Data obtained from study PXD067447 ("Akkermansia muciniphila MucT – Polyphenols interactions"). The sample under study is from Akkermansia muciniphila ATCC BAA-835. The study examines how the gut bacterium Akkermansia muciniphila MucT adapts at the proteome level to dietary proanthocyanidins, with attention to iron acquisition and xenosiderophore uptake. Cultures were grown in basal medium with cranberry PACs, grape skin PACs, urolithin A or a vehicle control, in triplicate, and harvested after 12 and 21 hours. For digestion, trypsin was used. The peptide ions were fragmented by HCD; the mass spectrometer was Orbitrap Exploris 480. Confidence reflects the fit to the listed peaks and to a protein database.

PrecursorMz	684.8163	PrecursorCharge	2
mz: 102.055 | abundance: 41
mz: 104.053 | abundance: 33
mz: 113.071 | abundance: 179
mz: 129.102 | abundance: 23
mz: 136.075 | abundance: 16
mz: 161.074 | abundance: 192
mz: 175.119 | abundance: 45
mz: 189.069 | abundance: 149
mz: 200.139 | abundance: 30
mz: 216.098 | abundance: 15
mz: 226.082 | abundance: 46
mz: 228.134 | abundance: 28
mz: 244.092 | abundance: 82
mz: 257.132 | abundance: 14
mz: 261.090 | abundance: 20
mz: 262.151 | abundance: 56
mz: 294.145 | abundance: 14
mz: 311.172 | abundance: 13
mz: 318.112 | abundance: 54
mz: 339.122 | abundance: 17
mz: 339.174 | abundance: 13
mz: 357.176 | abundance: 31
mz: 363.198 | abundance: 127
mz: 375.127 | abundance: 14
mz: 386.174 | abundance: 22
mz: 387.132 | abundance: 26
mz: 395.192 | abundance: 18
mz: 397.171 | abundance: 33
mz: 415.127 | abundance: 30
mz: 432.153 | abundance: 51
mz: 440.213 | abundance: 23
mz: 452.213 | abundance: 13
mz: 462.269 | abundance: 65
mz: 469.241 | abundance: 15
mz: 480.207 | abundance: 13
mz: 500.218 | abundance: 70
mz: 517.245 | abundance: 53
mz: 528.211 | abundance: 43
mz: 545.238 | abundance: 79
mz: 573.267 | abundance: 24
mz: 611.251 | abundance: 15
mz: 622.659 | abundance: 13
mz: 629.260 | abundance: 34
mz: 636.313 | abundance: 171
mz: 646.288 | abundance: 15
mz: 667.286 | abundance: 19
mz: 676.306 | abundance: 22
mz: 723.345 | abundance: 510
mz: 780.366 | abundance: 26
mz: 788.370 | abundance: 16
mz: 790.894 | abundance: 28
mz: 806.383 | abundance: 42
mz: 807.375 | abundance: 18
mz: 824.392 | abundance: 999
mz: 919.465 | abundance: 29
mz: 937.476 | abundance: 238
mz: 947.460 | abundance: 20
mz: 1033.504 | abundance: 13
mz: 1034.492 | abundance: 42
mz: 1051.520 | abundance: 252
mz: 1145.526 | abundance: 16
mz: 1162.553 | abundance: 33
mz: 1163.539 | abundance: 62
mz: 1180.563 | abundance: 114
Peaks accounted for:
175.119 y1
262.151 y2
363.198 y3
462.269 y4
636.313 y5
723.345 y6
824.392 y7
937.476 y8
469.241 y8^2
1051.520 y9
1180.563 y10
189.069 b2
318.112 b3
432.153 b4
545.238 b5
646.288 b6
806.383 y7-18
919.465 y8-18
1033.504 y9-18
1034.492 y9-17
1162.553 y10-18
1163.539 y10-17
415.127 b4-17
528.211 b5-17
629.260 b6-17
161.074 a2
517.245 a5
676.306 parent-17^2
200.139 internal NL-28
216.098 internal EN-28
226.082 internal EN-18
228.134 internal NL
244.092 internal EN
261.090 internal ME
357.176 internal ENL
102.055 imm. E
104.053 imm. M
Peptide call: GMENLTSC(pam)VTSR (90%)
PTMs: propionamide on C8; Molecular formula: C53H93N17O21S2; Precursor mass error: +0.5 ppm; Explained intensity: 84%; Bonds covered: 10 of 11; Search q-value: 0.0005; Protein match: Tetratricopeptide TPR_2 repeat protein (Amuc_0544, B2UP12); Position in protein: 178-189; Precursor neutral mass: 1367.618 Da